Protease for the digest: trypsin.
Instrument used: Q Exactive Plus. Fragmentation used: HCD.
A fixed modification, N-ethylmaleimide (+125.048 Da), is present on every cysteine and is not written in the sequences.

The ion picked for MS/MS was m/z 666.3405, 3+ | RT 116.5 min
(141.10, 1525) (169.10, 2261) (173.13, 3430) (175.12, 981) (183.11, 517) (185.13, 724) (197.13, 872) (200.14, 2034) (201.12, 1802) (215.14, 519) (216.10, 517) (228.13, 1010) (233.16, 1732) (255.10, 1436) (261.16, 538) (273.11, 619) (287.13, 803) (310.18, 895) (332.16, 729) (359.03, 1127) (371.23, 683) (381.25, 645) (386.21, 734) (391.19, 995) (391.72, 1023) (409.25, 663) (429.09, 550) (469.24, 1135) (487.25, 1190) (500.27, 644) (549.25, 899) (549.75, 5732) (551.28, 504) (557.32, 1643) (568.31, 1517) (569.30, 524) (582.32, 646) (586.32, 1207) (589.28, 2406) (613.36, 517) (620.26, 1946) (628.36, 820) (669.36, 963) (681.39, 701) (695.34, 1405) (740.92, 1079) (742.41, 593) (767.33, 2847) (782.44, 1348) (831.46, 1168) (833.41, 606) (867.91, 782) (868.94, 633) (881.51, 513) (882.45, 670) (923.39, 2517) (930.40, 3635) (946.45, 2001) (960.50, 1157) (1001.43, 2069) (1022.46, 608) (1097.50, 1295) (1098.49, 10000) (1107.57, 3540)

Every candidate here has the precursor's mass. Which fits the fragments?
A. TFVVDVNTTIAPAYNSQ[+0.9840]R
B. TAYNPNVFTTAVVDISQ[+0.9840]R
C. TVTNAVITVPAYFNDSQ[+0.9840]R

C, which is TVTNAVITVPAYFNDSQ[+0.9840]R.

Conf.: 0.95
Assignments: 141.10 [int PA-CO] | 169.10 [int PA] | 173.13 [a2] | 175.12 [y1] | 183.11 [b2-H2O] | 197.13 [int VP] | 201.12 [b2] | 215.14 [int IT] | 216.10 [int TN] | 287.13 [y2-NH3] | 332.16 [int PAY] | 386.21 [int VTNA] | 391.19 [y3] | 469.24 [b5-H2O] | 487.25 [b5] | 549.75 [y9++] | 568.31 [b6-H2O] | 569.30 [b6-NH3] | 586.32 [b6] | 620.26 [y5] | 681.39 [b7-H2O] | 767.33 [y6] | 782.44 [b8-H2O] | 881.51 [b9-H2O] | 930.40 [y7] | 1001.43 [y8] | 1098.49 [y9]